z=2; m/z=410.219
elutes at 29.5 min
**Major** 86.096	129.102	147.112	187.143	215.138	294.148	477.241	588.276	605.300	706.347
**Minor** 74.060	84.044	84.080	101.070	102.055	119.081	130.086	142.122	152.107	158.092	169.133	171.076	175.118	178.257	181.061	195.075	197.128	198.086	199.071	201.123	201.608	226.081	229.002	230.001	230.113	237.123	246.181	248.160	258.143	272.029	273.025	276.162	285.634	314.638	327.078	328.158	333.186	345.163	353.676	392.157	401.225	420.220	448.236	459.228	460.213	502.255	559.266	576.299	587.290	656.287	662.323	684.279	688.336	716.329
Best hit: ITQGSGTR, confident, 99%
Share of listed intensity explained: 68%
Backbone bonds with an ion: 7 of 7
Residues the ladder does not order: none
Ion assignments:
* 175.118 = y(1)+
* 276.162 = y(2)+
* 333.186 = y(3)+
* 420.220 = y(4)+
* 477.241 = y(5)+
* 605.300 = y(6)+
* 706.347 = y(7)+
* 353.676 = y(7)++
* 215.138 = b(2)+
* 158.092 = y(1)-NH3+
* 201.608 = y(4)-H2O++
* 459.228 = y(5)-H2O+
* 460.213 = y(5)-NH3+
* 587.290 = y(6)-H2O+
* 588.276 = y(6)-NH3+
* 294.148 = y(6)-H2O++
* 688.336 = y(7)-H2O+
* 345.163 = y(7)-NH3++
* 197.128 = b(2)-H2O+
* 187.143 = a(2)+
* 230.113 = int. TQ
* 74.060 = Imm-T
* 84.044 = Imm-Q-NH3
* 86.096 = Imm-L/I
* 101.070 = Imm-Q

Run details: Sample details: organism: Saccharomyces cerevisiae. The digest was prepared with trypsin. Method used for fragmentation: HCD.